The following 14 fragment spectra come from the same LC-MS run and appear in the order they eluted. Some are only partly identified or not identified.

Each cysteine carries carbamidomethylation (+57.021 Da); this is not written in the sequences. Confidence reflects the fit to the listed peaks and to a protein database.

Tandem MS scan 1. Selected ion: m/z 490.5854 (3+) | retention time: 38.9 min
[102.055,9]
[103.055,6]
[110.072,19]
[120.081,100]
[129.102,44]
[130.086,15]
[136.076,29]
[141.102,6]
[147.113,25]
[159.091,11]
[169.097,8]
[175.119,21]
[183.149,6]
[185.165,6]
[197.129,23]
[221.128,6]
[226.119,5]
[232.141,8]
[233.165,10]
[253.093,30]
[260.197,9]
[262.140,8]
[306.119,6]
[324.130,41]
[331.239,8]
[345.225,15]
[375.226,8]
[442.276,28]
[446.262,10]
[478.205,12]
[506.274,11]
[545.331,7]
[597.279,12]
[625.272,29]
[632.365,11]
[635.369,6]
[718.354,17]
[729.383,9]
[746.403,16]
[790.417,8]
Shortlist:
- NSHSPEGKSLGDIK at M+1 (confidence 90%)
Mods: none; Formula: C61H101N19O23; Neutral mass: 1468.734 Da (M+1 peak)
Peak annotations:
mz,ion
102.055,immonium E
110.072,immonium H
129.102,y1-H2O
130.086,y1-NH3
147.113,y1
260.197,y2
375.226,y3
545.331,y5
632.365,y6

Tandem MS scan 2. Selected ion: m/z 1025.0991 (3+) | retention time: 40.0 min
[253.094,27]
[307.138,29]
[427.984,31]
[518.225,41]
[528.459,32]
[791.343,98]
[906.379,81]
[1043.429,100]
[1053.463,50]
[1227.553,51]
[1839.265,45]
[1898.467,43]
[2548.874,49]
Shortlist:
- GLDNYDSNSHTSNYFMAIHDHSNYDR (confidence 60%)
- something else (confidence 40%)
Neutral mass: 3072.275 Da
Peak annotations:
mz,ion
253.094,int HD
791.343,y6
906.379,y7
1043.429,y8
1227.553,y10

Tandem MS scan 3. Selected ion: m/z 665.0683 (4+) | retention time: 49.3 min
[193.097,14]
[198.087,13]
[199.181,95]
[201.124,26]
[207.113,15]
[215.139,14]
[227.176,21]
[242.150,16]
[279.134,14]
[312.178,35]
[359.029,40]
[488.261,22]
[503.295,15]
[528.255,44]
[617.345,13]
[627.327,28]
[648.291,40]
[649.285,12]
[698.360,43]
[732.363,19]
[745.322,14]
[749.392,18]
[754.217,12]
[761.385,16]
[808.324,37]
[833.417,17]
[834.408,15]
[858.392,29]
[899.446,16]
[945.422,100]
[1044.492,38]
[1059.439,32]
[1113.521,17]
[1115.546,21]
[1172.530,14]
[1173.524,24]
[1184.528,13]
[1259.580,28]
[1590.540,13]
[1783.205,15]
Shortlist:
- IITVEDHYAEGGIGSAVSCAVSEHR (confidence 90%)
Mods: only the fixed ones; Formula: C112H177N33O40S; Mass error: -4.1 ppm; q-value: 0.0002; Neutral mass: 2656.244 Da
Peak annotations:
mz,ion
199.181,a2
201.124,int TV
215.139,int IT
227.176,b2
312.178,y2
528.255,y4
627.327,y5
698.360,y6
858.392,y7
945.422,y8
1044.492,y9
1259.580,y12

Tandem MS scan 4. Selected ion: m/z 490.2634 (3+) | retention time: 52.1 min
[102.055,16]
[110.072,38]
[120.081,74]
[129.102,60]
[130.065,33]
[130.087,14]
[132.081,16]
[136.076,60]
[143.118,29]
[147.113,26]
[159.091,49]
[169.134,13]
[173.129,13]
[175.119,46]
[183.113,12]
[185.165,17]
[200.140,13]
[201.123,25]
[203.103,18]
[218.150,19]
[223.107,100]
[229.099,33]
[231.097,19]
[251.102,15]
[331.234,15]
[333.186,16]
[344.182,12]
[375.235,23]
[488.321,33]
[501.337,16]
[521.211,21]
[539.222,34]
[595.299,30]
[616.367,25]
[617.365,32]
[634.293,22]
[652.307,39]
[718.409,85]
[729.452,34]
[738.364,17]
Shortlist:
- EGHTNIVTELLSR (confidence 99%)
Mods: none; Formula: C62H105N19O22; Mass error: +0.1 ppm; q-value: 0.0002; Neutral mass: 1467.768 Da
Peak annotations:
mz,ion
102.055,a1
110.072,immonium H
175.119,y1
344.182,int TEL
375.235,y3
488.321,y4
521.211,b5-H2O
539.222,b5
617.365,y5
634.293,b6-H2O
652.307,b6
718.409,y6

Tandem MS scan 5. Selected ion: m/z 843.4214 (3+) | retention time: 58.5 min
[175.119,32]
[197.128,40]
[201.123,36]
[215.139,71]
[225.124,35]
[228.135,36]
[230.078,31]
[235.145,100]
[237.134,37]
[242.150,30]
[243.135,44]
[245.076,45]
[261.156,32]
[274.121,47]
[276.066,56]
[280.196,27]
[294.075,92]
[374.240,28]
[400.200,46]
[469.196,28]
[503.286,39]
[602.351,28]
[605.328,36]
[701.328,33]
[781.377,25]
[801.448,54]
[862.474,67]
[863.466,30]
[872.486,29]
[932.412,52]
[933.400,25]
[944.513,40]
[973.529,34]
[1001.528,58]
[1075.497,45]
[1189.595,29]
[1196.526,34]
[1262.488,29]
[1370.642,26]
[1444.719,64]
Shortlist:
- ELEDLGERLDEAGGATAAQVELNK (confidence 90%)
Mods: none; Formula: C105H174N30O42; Mass error: +0.9 ppm; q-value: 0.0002; Neutral mass: 2527.242 Da
Peak annotations:
mz,ion
215.139,a2
225.124,b2-H2O
243.135,b2
261.156,y2
374.240,y3
469.196,b4-H2O
503.286,y4
602.351,y5
801.448,y7
872.486,y8
973.529,y9
1370.642,b12

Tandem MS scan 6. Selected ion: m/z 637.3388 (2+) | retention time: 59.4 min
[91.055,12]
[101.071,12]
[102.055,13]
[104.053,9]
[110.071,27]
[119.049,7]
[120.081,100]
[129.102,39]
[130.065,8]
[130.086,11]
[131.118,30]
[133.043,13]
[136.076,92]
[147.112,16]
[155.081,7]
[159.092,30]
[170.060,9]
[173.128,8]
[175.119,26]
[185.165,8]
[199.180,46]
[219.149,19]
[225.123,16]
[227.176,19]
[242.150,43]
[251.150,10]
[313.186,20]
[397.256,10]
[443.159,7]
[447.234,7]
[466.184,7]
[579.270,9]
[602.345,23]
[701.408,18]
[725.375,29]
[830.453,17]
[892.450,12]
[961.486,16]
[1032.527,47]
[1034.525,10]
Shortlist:
- IQAMEVWGALR (confidence 99%)
Mods: none; Formula: C57H92N16O15S; Mass error: -1.4 ppm; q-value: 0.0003; Neutral mass: 1272.663 Da
Peak annotations:
mz,ion
101.071,immonium Q
102.055,immonium E
104.053,immonium M
159.092,immonium W
175.119,y1
225.123,b2-NH3
242.150,b2
313.186,b3
602.345,y5
701.408,y6
830.453,y7
961.486,y8
1032.527,y9

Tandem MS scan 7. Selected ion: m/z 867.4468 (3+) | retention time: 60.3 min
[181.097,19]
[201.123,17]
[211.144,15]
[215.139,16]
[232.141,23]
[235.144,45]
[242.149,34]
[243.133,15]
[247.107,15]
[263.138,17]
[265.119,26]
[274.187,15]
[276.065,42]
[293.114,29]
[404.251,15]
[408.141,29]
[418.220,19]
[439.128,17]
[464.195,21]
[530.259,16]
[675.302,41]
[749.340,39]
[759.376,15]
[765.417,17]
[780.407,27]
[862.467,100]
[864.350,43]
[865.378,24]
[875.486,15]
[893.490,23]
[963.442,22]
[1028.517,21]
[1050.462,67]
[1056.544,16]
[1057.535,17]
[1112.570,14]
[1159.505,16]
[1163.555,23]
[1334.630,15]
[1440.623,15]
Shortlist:
- YHVSPPVIYPLTNEDAQTLTDVK (confidence 90%)
Mods: none; Formula: C118H182N28O38; Mass error: +0.6 ppm; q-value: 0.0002; Neutral mass: 2599.319 Da
Peak annotations:
mz,ion
780.407,b7
875.486,y8
893.490,b8
1056.544,b9
1057.535,y19^2
1334.630,y12

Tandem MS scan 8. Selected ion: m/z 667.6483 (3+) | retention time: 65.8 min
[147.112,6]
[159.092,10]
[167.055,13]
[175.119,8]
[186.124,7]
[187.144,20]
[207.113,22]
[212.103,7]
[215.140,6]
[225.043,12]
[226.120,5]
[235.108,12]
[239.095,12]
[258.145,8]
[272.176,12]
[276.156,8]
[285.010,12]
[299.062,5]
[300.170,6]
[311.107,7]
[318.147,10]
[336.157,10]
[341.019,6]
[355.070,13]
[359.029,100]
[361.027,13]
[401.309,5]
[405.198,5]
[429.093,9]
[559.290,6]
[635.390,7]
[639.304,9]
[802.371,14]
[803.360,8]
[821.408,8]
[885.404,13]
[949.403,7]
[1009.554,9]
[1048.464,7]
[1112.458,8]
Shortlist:
- AYTLLGGNVYM[Oxidation]YSFEEK (confidence 99%)
Mods: oxidation on M11; Formula: C92H133N19O29S; Mass error: -0.3 ppm; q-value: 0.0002; Neutral mass: 1999.923 Da
Peak annotations:
mz,ion
147.112,y1
207.113,a2
235.108,b2
258.145,y2-H2O
276.156,y2
318.147,b3-H2O
336.157,b3
405.198,y3
639.304,y5
802.371,y6
885.404,y7-CH4SO
949.403,y7
1048.464,y8-CH4SO
1112.458,y8

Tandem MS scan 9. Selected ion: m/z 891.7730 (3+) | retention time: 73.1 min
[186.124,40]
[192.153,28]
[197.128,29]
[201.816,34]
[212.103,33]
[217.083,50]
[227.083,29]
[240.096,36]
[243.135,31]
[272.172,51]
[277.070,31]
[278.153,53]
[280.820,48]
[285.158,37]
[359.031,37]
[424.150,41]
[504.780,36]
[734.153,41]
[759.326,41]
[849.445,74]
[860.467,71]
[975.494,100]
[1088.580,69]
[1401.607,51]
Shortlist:
- TDDEVVQREEEAIALDGLNVAQMK (confidence 90%)
Mods: none; Formula: C111H185N31O43S; Mass error: +0.3 ppm; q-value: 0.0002; Neutral mass: 2672.297 Da
Peak annotations:
mz,ion
217.083,b2
278.153,y2
285.158,int GLN
860.467,y8
975.494,y9
1088.580,y10
1401.607,b12

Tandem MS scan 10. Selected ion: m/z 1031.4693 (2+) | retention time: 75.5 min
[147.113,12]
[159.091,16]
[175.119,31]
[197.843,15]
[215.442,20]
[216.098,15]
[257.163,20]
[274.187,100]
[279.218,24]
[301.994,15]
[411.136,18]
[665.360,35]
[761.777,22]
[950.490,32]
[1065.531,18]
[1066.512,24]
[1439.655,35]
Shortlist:
- MSQYLENMDIGDYIDVR (confidence 90%)
Mods: none; Formula: C88H136N22O31S2; Mass error: +2.8 ppm; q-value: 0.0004; Neutral mass: 2060.924 Da
Peak annotations:
mz,ion
175.119,y1
216.098,int SQ
257.163,y2-NH3
274.187,y2
665.360,y5
950.490,y8
1065.531,y9
1439.655,y12

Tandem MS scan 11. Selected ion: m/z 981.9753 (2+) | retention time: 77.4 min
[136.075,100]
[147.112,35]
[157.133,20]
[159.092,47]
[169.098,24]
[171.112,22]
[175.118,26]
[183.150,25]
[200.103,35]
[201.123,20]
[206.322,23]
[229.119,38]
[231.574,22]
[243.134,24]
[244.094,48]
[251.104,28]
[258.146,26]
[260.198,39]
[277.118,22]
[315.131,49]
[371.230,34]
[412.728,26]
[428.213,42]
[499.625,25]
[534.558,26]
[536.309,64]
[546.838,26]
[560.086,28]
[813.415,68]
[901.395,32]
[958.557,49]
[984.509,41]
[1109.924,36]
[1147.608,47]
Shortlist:
- IAQDLEM[Oxidation]YAVNYFEIK (confidence 90%)
Mods: oxidation on M7; Formula: C90H135N19O28S; Mass error: -4.3 ppm; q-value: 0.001; Neutral mass: 1961.936 Da
Peak annotations:
mz,ion
136.075,immonium Y
147.112,y1
157.133,a2
260.198,y2
315.131,int AQD
371.230,y3-H2O
428.213,b4
536.309,y4
813.415,y6

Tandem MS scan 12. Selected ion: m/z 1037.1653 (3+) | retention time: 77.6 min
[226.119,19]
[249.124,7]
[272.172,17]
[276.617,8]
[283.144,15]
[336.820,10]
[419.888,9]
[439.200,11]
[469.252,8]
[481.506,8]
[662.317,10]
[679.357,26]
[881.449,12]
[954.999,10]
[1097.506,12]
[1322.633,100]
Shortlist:
- FYQASTSELYGLAQEVPQSETTPFYPR (confidence 60%)
- something else (confidence 40%)
Neutral mass: 3108.474 Da
Peak annotations:
mz,ion
226.119,int PQ
272.172,y2
283.144,a2
439.200,b3
679.357,y5
881.449,y7
1322.633,y11

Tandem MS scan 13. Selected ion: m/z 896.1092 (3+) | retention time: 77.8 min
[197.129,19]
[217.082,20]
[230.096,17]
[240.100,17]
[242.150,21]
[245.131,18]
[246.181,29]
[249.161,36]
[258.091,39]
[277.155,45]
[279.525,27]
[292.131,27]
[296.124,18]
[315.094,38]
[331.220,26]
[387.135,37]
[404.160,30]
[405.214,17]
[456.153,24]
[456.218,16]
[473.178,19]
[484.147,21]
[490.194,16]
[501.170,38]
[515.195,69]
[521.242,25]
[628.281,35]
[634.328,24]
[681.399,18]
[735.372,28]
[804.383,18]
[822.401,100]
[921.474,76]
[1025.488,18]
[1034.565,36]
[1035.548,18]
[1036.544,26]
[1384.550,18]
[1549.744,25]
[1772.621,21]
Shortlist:
- YILQYQESIPCEQLVSTLCDVK (confidence 90%)
Mods: only the fixed ones; Formula: C118H188N28O39S2; Mass error: +1.0 ppm; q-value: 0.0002; Neutral mass: 2685.306 Da
Peak annotations:
mz,ion
246.181,y2
249.161,a2
277.155,b2
387.135,int PCE
405.214,int LQY
490.194,int TLCD
515.195,int PCEQ
521.242,y4
628.281,int PCEQL
634.328,y5
735.372,y6
804.383,y7-H2O
822.401,y7
921.474,y8
1025.488,b8
1034.565,y9

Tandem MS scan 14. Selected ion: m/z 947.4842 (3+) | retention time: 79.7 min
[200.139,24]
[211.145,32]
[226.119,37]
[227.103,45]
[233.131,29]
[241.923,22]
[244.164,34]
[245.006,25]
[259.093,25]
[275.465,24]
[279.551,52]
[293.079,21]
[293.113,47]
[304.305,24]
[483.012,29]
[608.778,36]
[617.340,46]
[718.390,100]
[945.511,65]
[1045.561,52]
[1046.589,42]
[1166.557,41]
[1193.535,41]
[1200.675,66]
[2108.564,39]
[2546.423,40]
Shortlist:
- ETETHIPNVYEEVVGVVNITTLNNR (confidence 35%)
- something else (confidence 65%)
Neutral mass: 2839.431 Da
Peak annotations:
mz,ion
617.340,y5
718.390,y6
945.511,y8
1166.557,b10-H2O
1200.675,y11

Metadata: Biological source: Elysia crispata. Sample details: material: mucus; time: adult. The digest was prepared with trypsin. Note that the data were acquired on Q Exactive with HCD fragmentation.